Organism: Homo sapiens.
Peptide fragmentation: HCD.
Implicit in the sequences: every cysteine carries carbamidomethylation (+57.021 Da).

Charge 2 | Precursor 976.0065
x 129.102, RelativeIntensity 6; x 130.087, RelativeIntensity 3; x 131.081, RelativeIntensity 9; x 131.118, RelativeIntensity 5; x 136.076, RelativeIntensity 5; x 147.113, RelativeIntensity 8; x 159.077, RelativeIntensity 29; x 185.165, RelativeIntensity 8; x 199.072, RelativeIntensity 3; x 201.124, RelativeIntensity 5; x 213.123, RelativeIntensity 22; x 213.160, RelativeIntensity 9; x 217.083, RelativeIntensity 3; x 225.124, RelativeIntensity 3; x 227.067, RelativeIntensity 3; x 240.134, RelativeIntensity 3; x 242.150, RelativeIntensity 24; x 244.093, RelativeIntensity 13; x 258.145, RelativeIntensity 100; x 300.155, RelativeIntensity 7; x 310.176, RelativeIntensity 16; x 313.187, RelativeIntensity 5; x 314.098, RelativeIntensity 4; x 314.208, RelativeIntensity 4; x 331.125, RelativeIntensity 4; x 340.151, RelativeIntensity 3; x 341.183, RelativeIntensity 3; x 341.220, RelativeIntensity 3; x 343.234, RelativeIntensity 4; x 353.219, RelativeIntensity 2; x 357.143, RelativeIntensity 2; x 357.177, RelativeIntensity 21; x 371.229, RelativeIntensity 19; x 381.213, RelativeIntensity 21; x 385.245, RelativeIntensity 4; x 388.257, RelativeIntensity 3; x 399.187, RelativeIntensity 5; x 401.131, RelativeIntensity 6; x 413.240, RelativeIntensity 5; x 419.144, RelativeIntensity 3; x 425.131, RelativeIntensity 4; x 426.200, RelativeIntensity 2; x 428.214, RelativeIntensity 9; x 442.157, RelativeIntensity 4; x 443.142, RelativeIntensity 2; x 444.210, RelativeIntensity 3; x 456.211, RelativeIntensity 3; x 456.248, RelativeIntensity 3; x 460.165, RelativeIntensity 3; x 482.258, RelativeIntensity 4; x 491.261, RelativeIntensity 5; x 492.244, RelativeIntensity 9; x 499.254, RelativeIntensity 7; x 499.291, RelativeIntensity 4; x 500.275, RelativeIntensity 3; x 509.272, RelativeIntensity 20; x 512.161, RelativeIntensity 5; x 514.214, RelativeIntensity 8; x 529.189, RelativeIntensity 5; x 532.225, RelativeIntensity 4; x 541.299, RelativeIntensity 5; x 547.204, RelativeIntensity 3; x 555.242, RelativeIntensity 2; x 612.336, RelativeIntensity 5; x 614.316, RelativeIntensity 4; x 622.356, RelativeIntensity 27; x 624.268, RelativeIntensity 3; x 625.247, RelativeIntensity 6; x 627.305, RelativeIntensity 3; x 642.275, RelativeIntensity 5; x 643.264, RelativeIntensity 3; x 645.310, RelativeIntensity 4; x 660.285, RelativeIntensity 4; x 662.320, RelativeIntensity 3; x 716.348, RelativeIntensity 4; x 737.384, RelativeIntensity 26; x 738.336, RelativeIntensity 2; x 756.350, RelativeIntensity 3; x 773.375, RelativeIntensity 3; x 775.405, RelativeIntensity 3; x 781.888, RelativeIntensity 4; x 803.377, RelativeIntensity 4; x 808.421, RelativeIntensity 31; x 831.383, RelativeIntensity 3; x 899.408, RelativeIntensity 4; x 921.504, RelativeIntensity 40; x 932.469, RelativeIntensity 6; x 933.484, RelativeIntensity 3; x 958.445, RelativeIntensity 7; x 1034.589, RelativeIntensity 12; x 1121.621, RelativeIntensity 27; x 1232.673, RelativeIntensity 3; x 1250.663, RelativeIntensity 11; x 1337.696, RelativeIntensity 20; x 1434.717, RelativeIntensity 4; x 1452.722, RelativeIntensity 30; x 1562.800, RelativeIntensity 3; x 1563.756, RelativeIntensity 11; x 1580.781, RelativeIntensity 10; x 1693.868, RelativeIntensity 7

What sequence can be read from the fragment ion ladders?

The precursor ion at m/z 976.0065 carries charge 2+, so its neutral mass is 1949.998 Da.

The y series goes from the C-terminus, and its starting value is water plus a proton (19.018):
y1 147.113: +128.095 = K
y2 310.176: +163.063 = Y
y3 381.213: +71.037 = A
y4 509.272: +128.059 = Q
y5 622.356: +113.084 = L/I
y6 737.384: +115.028 = D
y7 808.421: +71.037 = A
y8 921.504: +113.083 = L/I
y9 1034.589: +113.085 = L/I
y10 1121.621: +87.032 = S
y11 1250.663: +129.042 = E
y12 1337.696: +87.033 = S
y13 1452.722: +115.026 = D
y14 1580.781: +128.059 = Q
y15 1693.868: +113.087 = L/I
Taking the last y ion from MH+ leaves 257.14 = a mass that would fit E + K, or R + T

b ions read from the N-terminal end; the starting point is a proton (1.007):
b2 159.077: +158.070 = a mass that would fit A + S, or G + T
b3 258.145: +99.068 = V
b4 371.229: +113.084 = L/I
b5 499.291: +128.062 = Q
b6 614.316: +115.025 = D

These steps get as far as (158.070 Da)VLQDSESLLADLQAYK, leaving the gaps open. L is written for L/I.

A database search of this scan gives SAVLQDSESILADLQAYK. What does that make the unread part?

Gap 158.070 -> SA (158.069)
The peptide's calculated mass is 1949.995 Da.

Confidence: almost certain, 99%
Ions assigned: 258.145 = b(3), 921.504 = y(8), 808.421 = y(7), 1452.722 = y(13), 159.077 = b(2), 622.356 = y(5), 1121.621 = y(10), 737.384 = y(6), 242.150 = LQ internal, 381.213 = y(3), 357.177 = LQD internal, 1337.696 = y(12), 509.272 = y(4), 371.229 = b(4), 310.176 = y(2), 244.093 = QD internal, 1034.589 = y(9), 1250.663 = y(11), 1563.756 = y(14)-NH3, 1580.781 = y(14), 428.214 = ADLQ internal, 131.081 = a(2), 213.160 = VL internal, 492.244 = y(4)-NH3, 147.113 = y(1), 185.165 = VL-CO internal, 1693.868 = y(15), 300.155 = LAD internal, 129.102 = y(1)-H2O, 491.261 = y(4)-H2O, 136.076 = Y immonium, 313.187 = LQA internal, 413.240 = ILAD internal, 201.124 = SI internal, 385.245 = SILA internal, 482.258 = b(5)-NH3, 343.234 = a(4), 1434.717 = y(13)-H2O, 499.291 = b(5), 331.125 = QDS internal, 614.316 = b(6), 899.408 = b(9)-H2O, 781.888 = y(14)-H2O^2, 314.208 = SIL internal, 460.165 = QDSE internal, 240.134 = b(3)-H2O, 456.248 = VLQD internal, 341.220 = VLQ internal, 444.210 = LQDS internal, 217.083 = SE internal, 130.087 = y(1)-NH3, 419.144 = DSES internal, 199.072 = SE-H2O internal, 353.219 = b(4)-H2O